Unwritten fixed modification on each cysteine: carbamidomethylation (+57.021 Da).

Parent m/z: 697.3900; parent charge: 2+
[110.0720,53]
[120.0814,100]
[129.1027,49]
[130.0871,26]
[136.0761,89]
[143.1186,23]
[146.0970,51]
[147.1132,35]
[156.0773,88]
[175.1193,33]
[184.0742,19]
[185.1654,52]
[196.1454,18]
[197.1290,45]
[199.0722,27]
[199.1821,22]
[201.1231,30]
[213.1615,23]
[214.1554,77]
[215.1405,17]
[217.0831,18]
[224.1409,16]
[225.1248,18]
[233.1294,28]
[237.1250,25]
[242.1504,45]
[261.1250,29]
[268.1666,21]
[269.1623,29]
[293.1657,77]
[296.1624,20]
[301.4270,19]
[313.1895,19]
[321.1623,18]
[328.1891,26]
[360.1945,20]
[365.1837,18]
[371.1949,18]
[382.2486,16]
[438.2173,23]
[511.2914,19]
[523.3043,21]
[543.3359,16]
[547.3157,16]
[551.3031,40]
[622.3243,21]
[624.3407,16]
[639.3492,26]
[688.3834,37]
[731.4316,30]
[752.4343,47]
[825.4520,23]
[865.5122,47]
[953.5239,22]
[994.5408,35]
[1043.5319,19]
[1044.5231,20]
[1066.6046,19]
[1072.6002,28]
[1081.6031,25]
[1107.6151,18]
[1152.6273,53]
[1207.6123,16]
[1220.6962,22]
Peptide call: QLASELLQELLH
How sure: 0.99
Other contenders: none in contention
Mods: none
Molecular formula: C62H104N16O20
Taxon: Danio rerio
Observed mass: 1392.765 Da
Residues the ladder does not order: Q1-L2, S4-E5
Ion assignments:
y1	156.0773
y2	269.1623
y3	382.2486
y4	511.2914
y5	639.3492
y6	752.4343
y7	865.5122
y9	1081.6031
y10	1152.6273
b2	242.1504
b3	313.1895
y5-NH3	622.3243
b2-H2O	224.1409
b2-NH3	225.1248
b3-NH3	296.1624
b6-H2O	624.3407
b9-H2O	994.5408
b10-H2O	1107.6151
b11-H2O	1220.6962
a2	214.1554
parent-H2O(2+)	688.3834
int(LQE)	371.1949
immonium H	110.0720

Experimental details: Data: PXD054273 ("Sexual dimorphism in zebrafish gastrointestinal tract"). The sample comes from Danio rerio. Sample conditions: material: gastrointestinal tract. Proteolysis: trypsin. For these measurements the instrument was Q Exactive HF and fragmentation was done by HCD.